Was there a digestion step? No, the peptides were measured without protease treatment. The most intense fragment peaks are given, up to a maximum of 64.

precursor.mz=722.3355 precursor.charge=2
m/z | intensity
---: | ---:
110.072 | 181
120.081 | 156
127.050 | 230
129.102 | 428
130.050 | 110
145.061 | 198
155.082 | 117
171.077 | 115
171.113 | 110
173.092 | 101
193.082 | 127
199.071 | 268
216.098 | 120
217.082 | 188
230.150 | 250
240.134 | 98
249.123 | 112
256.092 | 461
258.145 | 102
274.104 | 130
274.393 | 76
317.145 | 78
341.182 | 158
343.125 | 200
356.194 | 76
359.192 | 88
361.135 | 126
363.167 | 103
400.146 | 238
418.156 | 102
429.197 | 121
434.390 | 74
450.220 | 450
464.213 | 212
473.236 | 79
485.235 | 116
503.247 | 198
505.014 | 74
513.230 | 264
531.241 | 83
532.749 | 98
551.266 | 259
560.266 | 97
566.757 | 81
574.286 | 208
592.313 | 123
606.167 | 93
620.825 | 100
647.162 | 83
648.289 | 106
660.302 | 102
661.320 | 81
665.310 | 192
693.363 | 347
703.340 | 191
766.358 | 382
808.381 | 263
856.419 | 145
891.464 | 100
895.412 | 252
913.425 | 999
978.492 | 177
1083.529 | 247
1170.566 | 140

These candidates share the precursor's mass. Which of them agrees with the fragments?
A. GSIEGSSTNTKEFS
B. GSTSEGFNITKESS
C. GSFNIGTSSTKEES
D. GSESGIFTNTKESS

The answer is D.

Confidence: 99%
Assignments: 913.425 (y8); 256.092 (b3-H2O); 450.220 (y4); 766.358 (y7); 199.071 (internal SE-H2O); 513.230 (b6-H2O); 551.266 (y5); 895.412 (y8-H2O); 230.150 (internal TK); 1083.529 (y10); 400.146 (b5-H2O); 127.050 (b2-H2O); 464.213 (internal FTNT); 343.125 (b4-H2O); 503.247 (a6); 145.061 (b2); 665.310 (y6); 217.082 (internal SE); 341.182 (internal TKE-H2O); 120.081 (immonium F); 1170.566 (y11); 274.104 (b3); 193.082 (y2); 361.135 (b4); 216.098 (internal TN); 249.123 (internal FT); 171.113 (internal GI); 648.289 (y6-NH3); 363.167 (internal FTN); 418.156 (b5); 660.302 (b7-H2O); 258.145 (internal KE); 240.134 (internal KE-H2O); 359.192 (internal TKE); 531.241 (b6); 473.236 (internal NTKE); 317.145 (internal TNT)